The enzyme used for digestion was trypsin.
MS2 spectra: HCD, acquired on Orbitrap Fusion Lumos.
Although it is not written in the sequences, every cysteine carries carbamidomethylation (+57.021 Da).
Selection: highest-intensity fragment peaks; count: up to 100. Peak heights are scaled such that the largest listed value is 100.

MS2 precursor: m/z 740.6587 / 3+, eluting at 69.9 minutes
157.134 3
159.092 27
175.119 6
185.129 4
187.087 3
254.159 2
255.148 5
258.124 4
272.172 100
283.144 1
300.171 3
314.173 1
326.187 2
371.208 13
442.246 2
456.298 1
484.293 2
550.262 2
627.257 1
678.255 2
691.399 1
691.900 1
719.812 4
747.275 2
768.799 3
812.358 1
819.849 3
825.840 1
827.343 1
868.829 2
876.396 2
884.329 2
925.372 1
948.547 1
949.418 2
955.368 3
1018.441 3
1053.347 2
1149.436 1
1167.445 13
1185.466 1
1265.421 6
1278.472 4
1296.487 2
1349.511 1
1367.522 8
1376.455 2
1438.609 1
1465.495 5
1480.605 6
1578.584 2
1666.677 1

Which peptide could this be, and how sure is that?
LAWLAEPDAHS(ph)HFDYDPR
Chance of being right: 99%

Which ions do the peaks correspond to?
157.134	a2
159.092	immonium W
175.119	y1
185.129	b2
254.159	y2-H2O
255.148	y2-NH3
258.124	int(AW)
272.172	y2
300.171	int(WL)
314.173	int(LAE)
371.208	b3
442.246	int(AWLA)
456.298	a4
484.293	b4
550.262	y4
719.812	y12-H3PO4^2
768.799	y12^2
812.358	y6
819.849	y14-H3PO4^2
876.396	y15-H3PO4^2
949.418	y7
1438.609	y12-H3PO4

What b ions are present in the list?
b2, b3 and b4.

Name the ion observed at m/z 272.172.
What appears at m/z 272.172 is y2, namely the last 2 residues (PR), charge 1+.

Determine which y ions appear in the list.
y1, y2, y4, y6, y7 and y12.